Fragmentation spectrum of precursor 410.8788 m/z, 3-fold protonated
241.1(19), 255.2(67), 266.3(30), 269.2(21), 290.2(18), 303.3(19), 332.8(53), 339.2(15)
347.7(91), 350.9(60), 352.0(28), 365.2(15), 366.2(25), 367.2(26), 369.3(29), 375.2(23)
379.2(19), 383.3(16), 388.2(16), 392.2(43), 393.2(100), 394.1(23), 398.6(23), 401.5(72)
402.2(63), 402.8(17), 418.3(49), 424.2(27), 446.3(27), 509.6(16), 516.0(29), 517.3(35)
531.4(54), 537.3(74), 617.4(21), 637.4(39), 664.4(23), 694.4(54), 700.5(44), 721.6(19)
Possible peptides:
#1 HTQGIYLQDR | firm, 99%
Modifications: none | Formula: C53H83N17O17 | Theoretical neutral mass: 1229.6153 Da | Share of listed intensity explained: 38% | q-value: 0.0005 | Observed mass: 1229.615 Da | Residues whose order the peaks leave open: H1-Q3, D9-R10
Ions assigned: 347.7 y5(2+) | 537.3 b5 | 350.9 b6(2+) | 531.4 y4 | 694.4 y5 | 418.3 y3 | 700.5 b6 | 266.3 y4(2+) | 424.2 b4 | 367.2 b3 | 269.2 b5(2+) | 290.2 y2

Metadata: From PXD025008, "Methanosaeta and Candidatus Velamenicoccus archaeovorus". The proteins underwent trypsin digestion. Run on LTQ Orbitrap Velos, fragmented with CID. Fragment masses are of low resolution, good to about 0.5 m/z.